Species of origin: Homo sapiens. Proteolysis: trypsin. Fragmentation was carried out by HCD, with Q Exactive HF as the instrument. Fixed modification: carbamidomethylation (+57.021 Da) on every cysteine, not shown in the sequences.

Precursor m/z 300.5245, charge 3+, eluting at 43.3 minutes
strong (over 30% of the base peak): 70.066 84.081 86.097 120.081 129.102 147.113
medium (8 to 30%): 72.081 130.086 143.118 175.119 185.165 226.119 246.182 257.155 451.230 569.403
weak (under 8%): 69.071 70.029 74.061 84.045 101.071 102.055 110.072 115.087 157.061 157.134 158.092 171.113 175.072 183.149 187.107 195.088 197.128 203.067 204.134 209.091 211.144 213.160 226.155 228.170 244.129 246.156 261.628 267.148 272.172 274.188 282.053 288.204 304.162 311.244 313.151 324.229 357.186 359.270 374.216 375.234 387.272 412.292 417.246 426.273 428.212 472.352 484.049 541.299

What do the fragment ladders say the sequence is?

The precursor ion at m/z 300.5245 carries charge 3+, so its neutral mass is 898.552 Da.

y ladder, starting at 19.018 for water plus a proton, read from the C-terminus:
y1 147.113: +128.095 = K
y2 246.182: +99.069 = V
y3 359.270: +113.088 = L/I
y4 472.352: +113.082 = L/I
y5 569.403: +97.051 = P
What remains between the final y ion and the whole peptide (MH+)? 330.16 = a stretch that the mass alone does not identify

b ladder (N-terminus first), start = proton (1.007):
b2 203.067: +202.060 = maybe A + M, or D + S; order not shown
b4 428.212: +225.145 = maybe K + P; order not shown
b5 541.299: +113.087 = L/I
From the last b ion to the whole peptide (MH+ - H2O): 340.25 = a stretch that the mass alone does not identify

Joining the ladders at b 203.067 and y 569.403: 128.10 = K

Result: [gap 202.060]KPLLVK, incomplete where a mass is shown. I and L are not distinguished.

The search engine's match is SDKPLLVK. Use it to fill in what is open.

Gap 202.060 -> SD (202.059)
Peptide mass: 898.549 Da (calculated).

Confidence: secure
Fragment assignments: immonium P = 70.066 | immonium V = 72.081 | y(1)(2+) = 74.061 | immonium K-17 = 84.081 | immonium L/I = 86.097 | y(1)-18 = 129.102 | y(1)-17 = 130.086 | y(1) = 147.113 | a(2) = 175.072 | internal PL-28 = 183.149 | internal LV-28 = 185.165 | b(2) = 203.067 | internal PL = 211.144 | internal LV = 213.160 | internal KP = 226.155 | y(2)-18 = 228.170 | internal DK = 244.129 | y(2) = 246.182 | b(3)-18 = 313.151 | internal PLL = 324.229 | y(3) = 359.270 | b(4) = 428.212 | y(4) = 472.352 | b(5) = 541.299 | y(5) = 569.403